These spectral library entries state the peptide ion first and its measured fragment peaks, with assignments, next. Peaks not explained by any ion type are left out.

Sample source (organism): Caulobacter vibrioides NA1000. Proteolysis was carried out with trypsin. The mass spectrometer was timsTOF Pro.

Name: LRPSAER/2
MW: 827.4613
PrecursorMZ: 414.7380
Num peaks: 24
253.164 18 b2-NH3
270.191 7 b2
280.143 3 y5++
304.158 2 y2
349.238 1 b3-H2O
349.679 1 y6-NH3++
358.167 2 y3-NH3
375.195 2 y3
385.172 2 internal PSAE
405.731 1 precursor-H2O++
406.225 1 precursor-NH3++
444.223 1 y4-H2O
445.204 2 y4-NH3
454.272 4 b4
462.232 11 y4
497.319 16 a5
525.314 12 b5
541.271 8 y5-H2O
542.258 4 y5-NH3
559.282 75 y5
626.361 15 a6
654.356 7 b6
698.356 8 y6-NH3
828.468 100 precursor
Assignment confidence: secure

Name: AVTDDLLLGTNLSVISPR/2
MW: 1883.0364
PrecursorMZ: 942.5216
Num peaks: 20
272.174 20 y2
332.108 5 internal TDD
342.201 6 internal DLL
359.202 34 y3
387.185 5 b4
472.284 26 y4
484.205 5 b5-H2O
502.210 10 b5
571.354 11 y5
587.304 15 a6
615.296 17 b6
658.391 21 y6
710.366 9 b7-H2O
728.380 25 b7
749.435 5 y14++
841.476 16 b8
933.518 5 precursor-H2O++
986.559 7 y9
1043.588 100 y10
1156.652 7 y11
Assignment confidence: secure

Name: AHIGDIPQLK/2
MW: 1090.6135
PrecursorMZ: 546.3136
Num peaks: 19
209.099 26 b2
226.117 8 internal PQ
260.194 15 y2
322.187 40 b3
339.203 31 internal IPQ
485.307 68 y4
494.235 28 b5
510.798 22 y9++
537.810 20 precursor-NH3++
579.323 11 a6
598.394 30 y5
607.316 44 b6
713.426 6 y6
752.425 6 y7-H2O
770.438 100 y7
832.435 43 b8
883.525 93 y8
1020.584 46 y9
1091.619 81 precursor
Assignment confidence: secure